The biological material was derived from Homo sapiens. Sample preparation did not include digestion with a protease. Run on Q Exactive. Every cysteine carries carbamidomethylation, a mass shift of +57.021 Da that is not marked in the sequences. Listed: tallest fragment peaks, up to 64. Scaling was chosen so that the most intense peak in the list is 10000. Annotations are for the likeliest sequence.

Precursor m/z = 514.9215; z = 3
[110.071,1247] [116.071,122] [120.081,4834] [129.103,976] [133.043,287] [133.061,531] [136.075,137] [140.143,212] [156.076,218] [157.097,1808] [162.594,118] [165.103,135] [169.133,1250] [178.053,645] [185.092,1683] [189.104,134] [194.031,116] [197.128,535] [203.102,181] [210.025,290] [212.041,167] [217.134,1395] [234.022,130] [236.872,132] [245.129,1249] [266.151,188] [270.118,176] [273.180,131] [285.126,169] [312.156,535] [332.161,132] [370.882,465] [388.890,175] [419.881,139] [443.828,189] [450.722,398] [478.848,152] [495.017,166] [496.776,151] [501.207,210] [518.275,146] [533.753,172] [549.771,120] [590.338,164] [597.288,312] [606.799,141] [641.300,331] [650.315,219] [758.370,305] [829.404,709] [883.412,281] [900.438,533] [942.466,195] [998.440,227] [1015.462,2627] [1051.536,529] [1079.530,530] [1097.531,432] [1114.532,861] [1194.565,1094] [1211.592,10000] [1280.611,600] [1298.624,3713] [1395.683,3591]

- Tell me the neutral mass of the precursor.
  A neutral mass of 1541.743 Da follows from (m/z − 1.00728) × 3.

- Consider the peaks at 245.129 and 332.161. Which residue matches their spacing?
  With a residue mass of 87.032, serine (S) matches the gap of 87.032.

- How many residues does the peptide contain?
  14 amino acid residues.

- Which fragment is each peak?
  immonium H = 110.071; immonium F = 120.081; y1 = 133.061; internal-PS-28 = 157.097; internal-PV-28 = 169.133; internal-PS = 185.092; internal-PV = 197.128; a2 = 217.134; b2 = 245.129; y2 = 270.118; internal-PVD = 312.156; b3 = 332.161; y8(2+) = 450.722; y11-18(2+) = 597.288; y12-17(2+) = 641.300; y6 = 758.370; y7 = 829.404; y8-17 = 883.412; y8 = 900.438; y9-17 = 998.440; y9 = 1015.462; y10-17 = 1097.531; y10 = 1114.532; y11-17 = 1194.565; y11 = 1211.592; y12-18 = 1280.611; y12 = 1298.624; y13 = 1395.683

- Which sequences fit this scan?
  1. FPSPVDAAFRQGHN (prob. 99%)

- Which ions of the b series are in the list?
  b2 and b3.

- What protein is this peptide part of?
  Hemopexin (HPX, P02790), residues 93 to 106.